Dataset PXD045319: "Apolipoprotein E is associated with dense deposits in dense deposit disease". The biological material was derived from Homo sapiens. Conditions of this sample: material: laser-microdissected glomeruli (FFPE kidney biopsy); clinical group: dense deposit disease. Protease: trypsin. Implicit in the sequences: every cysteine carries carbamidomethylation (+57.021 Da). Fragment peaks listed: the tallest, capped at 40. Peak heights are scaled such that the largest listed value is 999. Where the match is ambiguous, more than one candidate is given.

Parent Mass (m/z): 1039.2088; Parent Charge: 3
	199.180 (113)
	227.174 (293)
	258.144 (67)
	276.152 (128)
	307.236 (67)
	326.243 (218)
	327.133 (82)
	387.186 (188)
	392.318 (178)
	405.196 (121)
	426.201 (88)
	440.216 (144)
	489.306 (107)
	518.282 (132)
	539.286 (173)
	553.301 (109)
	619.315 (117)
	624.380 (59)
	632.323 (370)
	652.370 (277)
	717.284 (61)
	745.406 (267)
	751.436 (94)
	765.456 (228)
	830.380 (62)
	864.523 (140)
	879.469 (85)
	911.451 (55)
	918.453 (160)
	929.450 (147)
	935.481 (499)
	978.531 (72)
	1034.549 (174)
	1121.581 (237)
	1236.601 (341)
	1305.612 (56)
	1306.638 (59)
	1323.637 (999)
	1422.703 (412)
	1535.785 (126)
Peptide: LLVYYIVTGEQTAELVSDSVW(kyn)LNIEEK, probability 0.90
Molecular formula: C142H223N31O47 | Theoretical neutral mass: 3114.6013 Da | Precursor mass error: +1.1 ppm
Peak labels: a2 199.180, b2 227.174, y2-H2O 258.144, y2 276.152, b3 326.243, internal-YY 327.133, y3-H2O 387.186, y3 405.196, internal-VYY 426.201, internal-YYI 440.216, b4 489.306, y4 518.282, internal-LVYY 539.286, y5 632.323, b5 652.370, y6 745.406, b6 765.456, b7 864.523, y7-NH3 918.453, y7 935.481, y8 1034.549, y9 1121.581, y10 1236.601, y11 1323.637, y12 1422.703, y13 1535.785